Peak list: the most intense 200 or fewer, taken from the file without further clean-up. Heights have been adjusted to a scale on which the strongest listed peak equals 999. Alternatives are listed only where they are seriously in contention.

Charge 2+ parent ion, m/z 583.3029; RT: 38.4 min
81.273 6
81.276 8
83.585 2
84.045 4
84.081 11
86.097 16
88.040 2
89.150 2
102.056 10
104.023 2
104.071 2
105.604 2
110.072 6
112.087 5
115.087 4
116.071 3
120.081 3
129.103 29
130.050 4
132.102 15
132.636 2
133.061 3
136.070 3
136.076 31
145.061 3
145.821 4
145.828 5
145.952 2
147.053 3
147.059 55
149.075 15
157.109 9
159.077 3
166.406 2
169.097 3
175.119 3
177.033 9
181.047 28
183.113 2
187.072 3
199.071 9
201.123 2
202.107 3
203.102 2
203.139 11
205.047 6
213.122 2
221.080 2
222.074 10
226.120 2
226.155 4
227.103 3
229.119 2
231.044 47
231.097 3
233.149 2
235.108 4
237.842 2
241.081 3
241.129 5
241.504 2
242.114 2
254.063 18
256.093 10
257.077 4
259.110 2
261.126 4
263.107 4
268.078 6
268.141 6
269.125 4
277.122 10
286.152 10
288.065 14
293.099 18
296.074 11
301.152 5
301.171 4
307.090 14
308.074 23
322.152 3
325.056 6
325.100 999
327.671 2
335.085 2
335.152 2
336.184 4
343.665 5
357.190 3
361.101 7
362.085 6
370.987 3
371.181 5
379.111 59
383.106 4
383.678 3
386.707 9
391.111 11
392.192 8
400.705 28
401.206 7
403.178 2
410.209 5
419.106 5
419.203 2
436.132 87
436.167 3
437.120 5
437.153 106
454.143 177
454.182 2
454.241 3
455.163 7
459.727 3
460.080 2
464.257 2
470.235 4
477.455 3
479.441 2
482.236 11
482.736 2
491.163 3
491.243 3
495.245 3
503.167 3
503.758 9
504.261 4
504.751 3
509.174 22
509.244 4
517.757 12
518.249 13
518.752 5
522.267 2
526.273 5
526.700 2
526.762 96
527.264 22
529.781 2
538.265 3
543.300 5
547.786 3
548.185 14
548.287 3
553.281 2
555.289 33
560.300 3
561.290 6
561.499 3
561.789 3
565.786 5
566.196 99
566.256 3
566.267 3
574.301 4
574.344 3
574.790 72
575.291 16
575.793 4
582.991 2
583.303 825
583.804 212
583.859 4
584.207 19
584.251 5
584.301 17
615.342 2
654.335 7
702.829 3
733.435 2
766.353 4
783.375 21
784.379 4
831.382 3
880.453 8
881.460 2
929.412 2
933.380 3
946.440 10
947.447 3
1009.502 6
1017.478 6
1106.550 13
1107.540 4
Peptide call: RETRQEYAL
Probability correct: 90%
PTMs: none; Molecular formula: C49H80N16O17; Matched intensity: 36%; Source protein: V-type proton ATPase subunit H (ATP6V1H, Q9UI12); Location: 299-307; Taxon: Homo sapiens; Order not fixed by the main ion series: T3-R4
Assigned peaks: 84.045 (imm(E-H2O)), 86.097 (imm(L/I)), 102.056 (imm(E)), 112.087 (imm(R-NH3)), 132.102 (y1), 136.076 (imm(Y)), 203.139 (y2), 268.141 (b2-H2O), 269.125 (b2-NH3), 286.152 (b2), 327.671 (b5-NH3 2+), 336.184 (b5 2+), 392.192 (b6-NH3 2+), 400.705 (b6 2+), 401.206 (b6 2+ isotope), 482.236 (b7 2+), 482.736 (b7 2+ isotope), 495.245 (y4), 509.244 (b8-NH3 2+), 517.757 (b8 2+), 526.273 (b4-NH3), 543.300 (b4), 574.301 (prec-H2O 2+), 574.790 (prec-NH3 2+), 575.291 (prec-NH3 2+ isotope), 575.793 (prec-NH3 2+ 2nd isotope), 583.303 (prec 2+), 583.804 (prec 2+ isotope), 654.335 (b5-NH3), 783.375 (b6-NH3), 784.379 (b6-NH3 isotope), 880.453 (y7), 881.460 (y7 isotope), 946.440 (b7-NH3), 947.447 (b7-NH3 isotope), 1009.502 (y8), 1017.478 (b8-NH3)

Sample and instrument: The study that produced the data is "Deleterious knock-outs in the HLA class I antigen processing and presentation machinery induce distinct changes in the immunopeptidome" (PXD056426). The sample is from Homo sapiens. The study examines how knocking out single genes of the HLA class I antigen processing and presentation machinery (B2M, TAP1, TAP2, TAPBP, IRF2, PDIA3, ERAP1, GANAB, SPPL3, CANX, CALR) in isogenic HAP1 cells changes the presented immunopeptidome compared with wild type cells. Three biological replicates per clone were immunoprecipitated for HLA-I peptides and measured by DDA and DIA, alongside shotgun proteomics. Sample conditions: strain: HAP1; material: cultured cells; extract: HLA class I immunopeptides (W6/32 immunoprecipitation). No protease digestion was performed before the peptides were measured. Mass spectrometer Q Exactive HF, fragmentation HCD.